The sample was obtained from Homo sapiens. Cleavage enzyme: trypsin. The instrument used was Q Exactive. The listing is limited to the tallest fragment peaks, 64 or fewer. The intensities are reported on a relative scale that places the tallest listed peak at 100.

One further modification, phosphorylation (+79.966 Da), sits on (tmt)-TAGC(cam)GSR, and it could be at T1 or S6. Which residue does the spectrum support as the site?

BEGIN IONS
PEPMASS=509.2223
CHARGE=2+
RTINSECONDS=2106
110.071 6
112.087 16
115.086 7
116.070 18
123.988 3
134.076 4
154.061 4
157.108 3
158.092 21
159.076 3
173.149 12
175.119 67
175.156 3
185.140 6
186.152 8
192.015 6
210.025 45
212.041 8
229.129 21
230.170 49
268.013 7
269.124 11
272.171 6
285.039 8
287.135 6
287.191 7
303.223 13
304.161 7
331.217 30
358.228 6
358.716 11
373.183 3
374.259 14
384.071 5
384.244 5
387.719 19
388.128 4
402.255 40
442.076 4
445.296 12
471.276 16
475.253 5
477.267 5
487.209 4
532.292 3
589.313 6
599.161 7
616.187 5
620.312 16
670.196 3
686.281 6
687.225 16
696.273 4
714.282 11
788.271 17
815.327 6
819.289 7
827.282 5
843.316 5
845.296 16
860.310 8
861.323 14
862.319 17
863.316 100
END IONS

The site of modification is S6; the peptide is (tmt)-TAGC(cam)GS(ph)R. Putting the modification on S6 matches b1+ at 331.217, b2+ at 402.255 and y6+ at 687.225; putting it on T1 does not.

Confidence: 0.90
Assigned peaks: 112.087 is immonium R-NH3; 157.108 is y1-H2O+; 158.092 is y1-NH3+; 175.119 is y1+; 230.170 is whole tag; 303.223 is a1+; 331.217 is b1+; 374.259 is a2+; 384.244 is b2-H2O+; 402.255 is b2+; 442.076 is internal-GC(cam)GS(ph); 599.161 is y5-NH3+; 616.187 is y5+; 670.196 is y6-NH3+; 687.225 is y6+; 815.327 is a6+; 843.316 is b6+